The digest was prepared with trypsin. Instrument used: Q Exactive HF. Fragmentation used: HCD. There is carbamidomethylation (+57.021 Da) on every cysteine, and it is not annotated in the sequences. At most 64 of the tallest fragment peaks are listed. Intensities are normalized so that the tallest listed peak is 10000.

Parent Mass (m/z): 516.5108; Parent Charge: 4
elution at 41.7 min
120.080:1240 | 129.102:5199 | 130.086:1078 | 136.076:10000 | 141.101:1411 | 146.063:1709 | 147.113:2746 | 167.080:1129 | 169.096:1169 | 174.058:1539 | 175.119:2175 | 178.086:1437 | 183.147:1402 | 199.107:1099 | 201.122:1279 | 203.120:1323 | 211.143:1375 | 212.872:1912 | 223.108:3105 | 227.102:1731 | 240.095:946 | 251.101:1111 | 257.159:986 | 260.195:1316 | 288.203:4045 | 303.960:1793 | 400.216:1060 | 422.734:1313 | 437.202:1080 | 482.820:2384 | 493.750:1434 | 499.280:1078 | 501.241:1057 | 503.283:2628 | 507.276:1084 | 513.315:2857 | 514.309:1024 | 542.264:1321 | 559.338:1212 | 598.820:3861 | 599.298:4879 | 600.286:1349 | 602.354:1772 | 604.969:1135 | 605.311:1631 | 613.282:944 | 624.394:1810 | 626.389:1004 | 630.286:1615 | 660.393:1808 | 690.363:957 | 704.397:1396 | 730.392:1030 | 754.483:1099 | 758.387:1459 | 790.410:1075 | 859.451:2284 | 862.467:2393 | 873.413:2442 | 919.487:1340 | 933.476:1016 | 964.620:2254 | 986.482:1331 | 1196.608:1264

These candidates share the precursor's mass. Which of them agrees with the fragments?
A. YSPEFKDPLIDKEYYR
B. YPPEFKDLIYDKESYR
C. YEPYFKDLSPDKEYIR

It is A, YSPEFKDPLIDKEYYR. Match counts for b and y ions: 12 for A, 1 for B and 2 for C.

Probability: 99%
Fragment ions: Imm-Y (136.076) | y9++ (598.820) | a2 (223.108) | y6 (873.413) | y1 (175.119) | y4 (630.286) | y5 (758.387) | y7++ (493.750) | y7 (986.482) | y9 (1196.608) | Imm-F (120.080) | y14+++ (604.969) | b2 (251.101) | y6++ (437.202) | y3 (501.241)